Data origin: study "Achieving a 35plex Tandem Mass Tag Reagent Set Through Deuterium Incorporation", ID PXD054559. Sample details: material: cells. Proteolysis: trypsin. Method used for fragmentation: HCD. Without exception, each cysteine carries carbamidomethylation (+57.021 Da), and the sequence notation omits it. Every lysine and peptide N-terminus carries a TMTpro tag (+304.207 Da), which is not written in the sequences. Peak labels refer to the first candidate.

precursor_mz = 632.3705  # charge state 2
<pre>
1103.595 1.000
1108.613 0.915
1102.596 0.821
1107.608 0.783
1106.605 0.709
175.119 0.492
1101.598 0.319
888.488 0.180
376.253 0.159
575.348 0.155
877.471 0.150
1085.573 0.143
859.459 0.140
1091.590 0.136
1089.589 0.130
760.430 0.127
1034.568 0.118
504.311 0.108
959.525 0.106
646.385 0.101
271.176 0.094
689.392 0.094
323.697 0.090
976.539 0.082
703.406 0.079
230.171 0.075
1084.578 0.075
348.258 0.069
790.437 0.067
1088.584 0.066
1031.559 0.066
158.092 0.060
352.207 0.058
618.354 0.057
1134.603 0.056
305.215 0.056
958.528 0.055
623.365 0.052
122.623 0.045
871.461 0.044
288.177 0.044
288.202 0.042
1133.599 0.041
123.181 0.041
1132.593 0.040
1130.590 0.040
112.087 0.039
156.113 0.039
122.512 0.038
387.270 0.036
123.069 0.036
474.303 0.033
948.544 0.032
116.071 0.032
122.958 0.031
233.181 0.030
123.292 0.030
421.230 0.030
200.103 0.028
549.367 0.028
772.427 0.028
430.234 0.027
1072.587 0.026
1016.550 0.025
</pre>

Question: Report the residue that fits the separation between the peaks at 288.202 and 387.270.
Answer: The interval measures 99.068 and matches valine (V), residue mass 99.068.

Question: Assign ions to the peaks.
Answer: y1 +R (175.119), y2 +L (288.202), y3 +V (387.270), y4 +S (474.303), y6 +GS (618.354), y7 +A (689.392), y8 +A (760.430), y9 +Q (888.488), b1 +A (376.253), b2 +Q (504.311), b3 +A (575.348), b4 +A (646.385), b5 +G (703.406), b6 +S (790.437), b7 +S (877.471), b8 +V (976.539), y1-NH3 (158.092), y2-NH3 (271.176), y9-NH3 (871.461), b6-H2O (772.427), b7-H2O (859.459), b8-H2O (958.528), b9-NH3 (1072.587), a1 (348.258), a8 (948.544), prec-H2O++ (623.365), internal AAG (200.103), immonium R-NH3 (112.087), intact tag (305.215)

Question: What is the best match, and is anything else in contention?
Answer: AQAAGSSVLR
Certainty: 99%

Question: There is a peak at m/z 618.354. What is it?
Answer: At m/z 618.354: y6, corresponding to the last 6 residues (GSSVLR), charge 1+.